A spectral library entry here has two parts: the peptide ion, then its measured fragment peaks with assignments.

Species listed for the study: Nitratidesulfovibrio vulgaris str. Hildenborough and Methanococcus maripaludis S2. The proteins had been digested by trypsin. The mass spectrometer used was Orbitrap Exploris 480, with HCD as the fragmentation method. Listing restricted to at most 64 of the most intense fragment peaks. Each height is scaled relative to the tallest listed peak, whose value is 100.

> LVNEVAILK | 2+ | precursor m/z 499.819
m_z: 912.46, ab: 2
m_z: 898.47, ab: 4
m_z: 896.51, ab: 2
m_z: 885.54, ab: 20, assignment: y8+
m_z: 880.46, ab: 2
m_z: 868.52, ab: 2, assignment: y8-NH3+
m_z: 797.44, ab: 5
m_z: 786.47, ab: 100, assignment: y7+
m_z: 769.43, ab: 39
m_z: 752.41, ab: 2
m_z: 672.43, ab: 13, assignment: y6+
m_z: 640.37, ab: 3
m_z: 634.86, ab: 2
m_z: 623.33, ab: 2
m_z: 622.36, ab: 11
m_z: 595.34, ab: 2
m_z: 544.39, ab: 3
m_z: 543.39, ab: 11, assignment: y5+
m_z: 527.28, ab: 15
m_z: 510.26, ab: 4
m_z: 509.27, ab: 10
m_z: 492.24, ab: 3
m_z: 491.26, ab: 2
m_z: 482.26, ab: 2
m_z: 476.25, ab: 2
m_z: 458.24, ab: 2
m_z: 456.25, ab: 3, assignment: b4+
m_z: 448.27, ab: 2
m_z: 444.32, ab: 18, assignment: y4+
m_z: 423.24, ab: 7
m_z: 414.20, ab: 28, assignment: NEVA internal
m_z: 397.18, ab: 4
m_z: 395.23, ab: 5
m_z: 373.28, ab: 9, assignment: y3+
m_z: 343.16, ab: 12, assignment: VNE internal
m_z: 327.20, ab: 3, assignment: b3+
m_z: 300.16, ab: 2, assignment: EVA internal
m_z: 294.18, ab: 3
m_z: 284.20, ab: 2, assignment: VAI internal
m_z: 260.20, ab: 10, assignment: y2+
m_z: 249.16, ab: 2
m_z: 244.17, ab: 2
m_z: 244.09, ab: 7, assignment: NE internal
m_z: 240.13, ab: 2
m_z: 233.17, ab: 3
m_z: 231.10, ab: 13
m_z: 221.13, ab: 3
m_z: 216.10, ab: 2, assignment: NE-CO internal
m_z: 213.16, ab: 21, assignment: b2+
m_z: 211.14, ab: 2
m_z: 203.10, ab: 25
m_z: 185.17, ab: 91, assignment: a2+
m_z: 185.13, ab: 2
m_z: 183.15, ab: 2
m_z: 168.07, ab: 3
m_z: 147.11, ab: 7, assignment: y1+
m_z: 140.07, ab: 4
m_z: 136.08, ab: 11
m_z: 130.09, ab: 3, assignment: y1-NH3+
m_z: 129.10, ab: 13, assignment: y1-H2O+
m_z: 120.08, ab: 10
m_z: 110.07, ab: 3
m_z: 102.06, ab: 3, assignment: Imm-E
m_z: 101.07, ab: 2
Posterior probability: 99%